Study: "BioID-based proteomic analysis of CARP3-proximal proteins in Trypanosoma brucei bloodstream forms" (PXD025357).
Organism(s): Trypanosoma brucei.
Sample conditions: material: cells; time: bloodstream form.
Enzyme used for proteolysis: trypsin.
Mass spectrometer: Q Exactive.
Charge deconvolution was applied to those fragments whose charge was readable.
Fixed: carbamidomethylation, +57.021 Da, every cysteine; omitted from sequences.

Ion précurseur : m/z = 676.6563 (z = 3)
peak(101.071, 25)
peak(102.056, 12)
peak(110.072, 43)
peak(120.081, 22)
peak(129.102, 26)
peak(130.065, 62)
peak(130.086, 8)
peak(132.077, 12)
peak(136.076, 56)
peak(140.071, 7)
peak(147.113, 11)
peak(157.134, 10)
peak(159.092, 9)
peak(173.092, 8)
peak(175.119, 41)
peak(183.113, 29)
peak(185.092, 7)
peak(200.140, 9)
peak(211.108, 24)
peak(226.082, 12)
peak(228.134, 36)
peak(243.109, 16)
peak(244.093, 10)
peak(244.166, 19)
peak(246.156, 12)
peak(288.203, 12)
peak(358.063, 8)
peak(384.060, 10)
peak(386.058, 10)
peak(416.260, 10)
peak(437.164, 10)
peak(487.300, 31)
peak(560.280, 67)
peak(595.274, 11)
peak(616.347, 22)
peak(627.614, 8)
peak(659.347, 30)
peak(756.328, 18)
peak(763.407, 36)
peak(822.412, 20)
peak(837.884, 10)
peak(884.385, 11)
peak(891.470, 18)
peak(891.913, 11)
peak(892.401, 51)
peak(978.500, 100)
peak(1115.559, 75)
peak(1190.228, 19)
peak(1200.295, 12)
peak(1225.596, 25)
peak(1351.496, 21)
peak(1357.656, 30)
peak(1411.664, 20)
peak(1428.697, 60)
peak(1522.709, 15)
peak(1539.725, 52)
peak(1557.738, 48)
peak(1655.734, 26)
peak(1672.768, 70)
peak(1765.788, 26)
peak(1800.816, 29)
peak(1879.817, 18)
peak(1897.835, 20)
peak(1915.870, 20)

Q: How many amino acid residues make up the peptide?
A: Its length is 17 residues.

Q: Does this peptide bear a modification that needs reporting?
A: None to report.

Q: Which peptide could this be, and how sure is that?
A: LNQDEANQHSQFEAQLR (prob. 99%)

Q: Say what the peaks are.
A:
ion	m/z
Imm-Q	101.071
Imm-E	102.056
Imm-H	110.072
Imm-F	120.081
y1	175.119
a2	200.140
b2-NH3	211.108
b2	228.134
internal NQ	243.109
internal QD	244.093
y2	288.203
y3	416.260
y4	487.300
y5	616.347
y6	763.407
y7	891.470
y15-H2O²⁺	891.913
y15-NH3²⁺	892.401
y8	978.500
y9	1115.559
y10-H2O	1225.596
y11	1357.656
y12-NH3	1411.664
y12	1428.697
y13-H2O	1539.725
y13	1557.738
y14-NH3	1655.734
y14	1672.768
y15	1800.816
y16-NH3	1897.835

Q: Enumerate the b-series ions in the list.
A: b2.

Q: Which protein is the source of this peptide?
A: Protein FAM184A/B N-terminal domain-containing protein (Tb09.211.1230, Q38E32), residues 342 to 358.

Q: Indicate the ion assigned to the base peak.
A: m/z 978.500 = y8; the last 8 residues (SQFEAQLR), charge 1+.